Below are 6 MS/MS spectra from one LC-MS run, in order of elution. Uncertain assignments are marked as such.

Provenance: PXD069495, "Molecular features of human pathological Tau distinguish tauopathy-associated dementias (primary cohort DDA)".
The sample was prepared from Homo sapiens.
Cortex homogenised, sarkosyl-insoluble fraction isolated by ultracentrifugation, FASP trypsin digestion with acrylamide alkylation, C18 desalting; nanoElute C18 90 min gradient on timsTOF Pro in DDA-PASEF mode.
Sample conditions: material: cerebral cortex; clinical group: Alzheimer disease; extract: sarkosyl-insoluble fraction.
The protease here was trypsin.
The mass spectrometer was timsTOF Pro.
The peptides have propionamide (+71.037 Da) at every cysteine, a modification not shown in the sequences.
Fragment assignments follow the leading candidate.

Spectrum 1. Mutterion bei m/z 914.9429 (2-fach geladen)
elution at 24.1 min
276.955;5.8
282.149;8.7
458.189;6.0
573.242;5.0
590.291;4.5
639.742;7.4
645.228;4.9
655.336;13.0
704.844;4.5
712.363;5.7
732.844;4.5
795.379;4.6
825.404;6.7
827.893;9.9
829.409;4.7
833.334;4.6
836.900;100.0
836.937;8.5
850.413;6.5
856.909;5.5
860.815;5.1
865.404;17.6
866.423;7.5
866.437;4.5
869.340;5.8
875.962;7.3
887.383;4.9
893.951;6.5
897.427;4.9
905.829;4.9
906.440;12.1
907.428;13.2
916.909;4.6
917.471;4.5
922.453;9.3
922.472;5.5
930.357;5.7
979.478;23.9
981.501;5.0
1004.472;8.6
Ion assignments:
590.291 → b7-H2O
655.336 → y7
712.363 → y8
825.404 → y9
827.893 → y19-H2O++
836.900 → y19++
850.413 → b10
856.909 → y20-NH3++
865.404 → y20++
906.440 → p-NH3++
907.428 → b11
922.472 → y10
979.478 → y11
1004.472 → b12
Suggested sequence: VGPP(ox)GPSGNAGPP(ox)GP(ox)P(ox)GPAGK
P(correct): 0.15
Alternatives: VGPP(ox)GPSGNAGPP(ox)GPP(ox)GP(ox)AGK (0.15); other (0.70)
These differ only in where the modification sits.

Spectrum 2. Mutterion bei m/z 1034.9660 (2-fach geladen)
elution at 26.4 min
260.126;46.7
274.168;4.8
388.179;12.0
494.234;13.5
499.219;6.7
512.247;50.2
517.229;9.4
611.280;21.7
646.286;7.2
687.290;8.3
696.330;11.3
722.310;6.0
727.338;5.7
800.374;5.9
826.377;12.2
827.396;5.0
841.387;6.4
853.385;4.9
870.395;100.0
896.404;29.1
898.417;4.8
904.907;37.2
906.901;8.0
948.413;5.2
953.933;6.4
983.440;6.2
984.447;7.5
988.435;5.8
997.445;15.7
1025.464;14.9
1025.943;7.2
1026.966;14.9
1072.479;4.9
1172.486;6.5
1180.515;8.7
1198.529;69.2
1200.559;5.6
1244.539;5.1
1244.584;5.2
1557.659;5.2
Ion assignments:
260.126 → y3
388.179 → y4
494.234 → b5-H2O
499.219 → y5-H2O
512.247 → b5
517.229 → y5
611.280 → internal PQQEQ
696.330 → b7
870.395 → y8
896.404 → b9
904.907 → b17++
983.440 → b10
984.447 → b10 M+1
988.435 → b19-NH3++
1025.464 → p-H2O++
1025.943 → p-NH3++
1180.515 → b12-H2O
1198.529 → b12
Suggested sequence: SSHSLPSEASSQPQQEQPSG as its M+1 isotope
P(correct): 0.90

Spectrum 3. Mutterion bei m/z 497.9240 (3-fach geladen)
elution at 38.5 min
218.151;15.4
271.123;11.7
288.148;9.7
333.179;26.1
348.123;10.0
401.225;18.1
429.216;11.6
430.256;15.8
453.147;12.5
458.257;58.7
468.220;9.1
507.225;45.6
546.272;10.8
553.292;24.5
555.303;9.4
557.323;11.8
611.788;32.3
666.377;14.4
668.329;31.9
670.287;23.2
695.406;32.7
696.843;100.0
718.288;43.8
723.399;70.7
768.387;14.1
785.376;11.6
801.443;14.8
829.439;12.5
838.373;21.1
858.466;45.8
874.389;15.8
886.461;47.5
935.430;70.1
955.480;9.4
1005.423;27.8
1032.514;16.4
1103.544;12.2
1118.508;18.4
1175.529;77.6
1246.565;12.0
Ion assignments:
218.151 → y2
333.179 → y3
401.225 → b4
429.216 → internal PPAY
453.147 → internal YCD
458.257 → internal GLMR
468.220 → y8++
507.225 → y4
546.272 → y9++
557.323 → b5
611.788 → y10++
668.329 → y11++
670.287 → y5
696.843 → y12++
718.288 → internal PPAYCD
838.373 → y7
935.430 → y8
Suggested sequence: VGLMRPPAYCDAK
P(correct): 0.99
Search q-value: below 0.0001

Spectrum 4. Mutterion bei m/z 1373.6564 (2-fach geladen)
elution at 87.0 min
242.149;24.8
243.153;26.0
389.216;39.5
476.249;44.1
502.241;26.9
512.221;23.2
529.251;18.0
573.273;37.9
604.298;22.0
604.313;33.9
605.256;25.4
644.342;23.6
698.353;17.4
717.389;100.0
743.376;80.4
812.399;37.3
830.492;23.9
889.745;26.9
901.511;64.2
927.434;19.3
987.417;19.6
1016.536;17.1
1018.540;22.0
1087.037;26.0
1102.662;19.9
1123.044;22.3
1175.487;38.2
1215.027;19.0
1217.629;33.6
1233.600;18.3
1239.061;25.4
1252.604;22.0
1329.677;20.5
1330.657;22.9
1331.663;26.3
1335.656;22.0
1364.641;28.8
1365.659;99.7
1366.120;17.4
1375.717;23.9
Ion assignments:
242.149 → b2
389.216 → y3
476.249 → y4
502.241 → b4
573.273 → b5
604.298 → y5
717.389 → y6
743.376 → b7
901.511 → y8
1016.536 → y9
1123.044 → y20++
1175.487 → b10
1330.657 → y12
1331.663 → y12 M+1
1364.641 → p-H2O++
Suggested sequence: LQMEAGLCEEQLN(deam)QADALLQSDVR
P(correct): 0.45
Alternatives: LQMEAGLCEEQ(deam)LNQADALLQSDVR (0.20); LQMEAGLCEEQLNQADALLQSDVR as its M+1 isotope (0.15); LQMEAGLCEEQLNQ(deam)ADALLQSDVR (0.15)

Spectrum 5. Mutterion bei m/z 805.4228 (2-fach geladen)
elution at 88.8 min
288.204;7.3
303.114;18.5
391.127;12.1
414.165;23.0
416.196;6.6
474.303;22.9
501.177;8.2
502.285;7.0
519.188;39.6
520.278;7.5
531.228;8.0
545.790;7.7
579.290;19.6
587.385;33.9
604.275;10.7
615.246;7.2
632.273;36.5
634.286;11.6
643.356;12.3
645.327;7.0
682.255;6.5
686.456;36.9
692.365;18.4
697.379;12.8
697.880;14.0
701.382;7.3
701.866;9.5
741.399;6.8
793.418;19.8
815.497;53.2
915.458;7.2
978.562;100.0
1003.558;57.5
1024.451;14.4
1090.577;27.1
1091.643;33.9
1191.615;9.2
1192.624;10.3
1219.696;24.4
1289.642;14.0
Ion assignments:
288.204 → y2
303.114 → internal CQ
391.127 → b3
416.196 → internal CQI
474.303 → y4
501.177 → b4-H2O
519.188 → b4
587.385 → y5
604.275 → a5
615.246 → b5-NH3
632.273 → b5
686.456 → y6
697.379 → y11++
697.880 → y11++ M+1
815.497 → y7
978.562 → y8
1091.643 → y9
1219.696 → y10
Suggested sequence: TDCQIYEVLSVIR
P(correct): 0.99
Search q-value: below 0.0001

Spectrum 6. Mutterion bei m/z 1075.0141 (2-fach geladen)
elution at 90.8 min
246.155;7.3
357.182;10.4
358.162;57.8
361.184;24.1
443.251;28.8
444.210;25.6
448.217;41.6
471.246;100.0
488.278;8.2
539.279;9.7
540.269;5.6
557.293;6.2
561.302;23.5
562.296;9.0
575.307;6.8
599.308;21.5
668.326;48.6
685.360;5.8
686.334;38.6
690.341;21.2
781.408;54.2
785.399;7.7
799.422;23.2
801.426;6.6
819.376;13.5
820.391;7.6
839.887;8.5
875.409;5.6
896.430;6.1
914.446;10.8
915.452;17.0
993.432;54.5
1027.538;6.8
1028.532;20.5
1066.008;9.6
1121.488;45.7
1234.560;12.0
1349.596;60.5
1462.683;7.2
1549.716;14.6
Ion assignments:
246.155 → y2
361.184 → y3
444.210 → internal DIQS
448.217 → y4
561.302 → y5
690.341 → y6
819.376 → y7
915.452 → b8
993.432 → y8
1028.532 → b9
1066.008 → p-H2O++
1121.488 → y9
1234.560 → y10
1349.596 → y11
1462.683 → y12
1549.716 → y13
Suggested sequence: (carb)-SLDIQSLDIQCEELSDAR
P(correct): 0.65
Alternatives: other (0.35)